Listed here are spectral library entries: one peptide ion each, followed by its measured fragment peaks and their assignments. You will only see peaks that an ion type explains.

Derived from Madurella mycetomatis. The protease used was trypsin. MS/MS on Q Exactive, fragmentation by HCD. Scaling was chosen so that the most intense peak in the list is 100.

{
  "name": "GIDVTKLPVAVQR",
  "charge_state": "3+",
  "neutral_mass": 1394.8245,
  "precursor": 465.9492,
  "ions": [[143.118, 69, "a2"], [171.113, 20, "b2"], [175.119, 41, "y1"], [268.166, 13, "internal PVA"], [402.247, 10, "y3"], [473.284, 21, "y4"], [572.354, 11, "y5"], [669.405, 100, "y6"], [782.486, 25, "y7"]]
}
Assignment confidence: 0.99

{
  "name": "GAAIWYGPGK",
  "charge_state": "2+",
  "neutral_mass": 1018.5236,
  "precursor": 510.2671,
  "ions": [[147.113, 22, "y1"], [155.082, 35, "internal GP"], [159.092, 25, "W immonium"], [186.124, 9, "y2-H2O"], [200.103, 52, "b3"], [204.134, 34, "y2"], [283.177, 14, "y3-H2O"], [301.187, 71, "y3"], [340.199, 11, "y4-H2O"], [358.208, 100, "y4"], [521.272, 49, "y5"], [707.350, 43, "y6"]]
}
Assignment confidence: 0.99

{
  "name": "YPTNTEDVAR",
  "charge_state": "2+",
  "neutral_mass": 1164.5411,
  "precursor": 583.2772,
  "ions": [[158.092, 10, "y1-NH3"], [171.113, 30, "internal VA"], [175.119, 57, "y1"], [199.108, 15, "internal PT"], [216.098, 11, "internal TN"], [229.130, 9, "y2-NH3"], [233.128, 27, "a2"], [246.156, 11, "y2"], [261.123, 12, "b2"], [345.224, 49, "y3"], [460.252, 31, "y4"], [501.748, 14, "y9²⁺"], [589.295, 21, "y5"], [690.341, 35, "y6"], [787.361, 28, "y7-NH3"], [804.383, 63, "y7"], [887.425, 13, "y8-H2O"], [888.413, 21, "y8-NH3"], [905.430, 100, "y8"], [1002.483, 23, "y9"]]
}
Assignment confidence: 0.99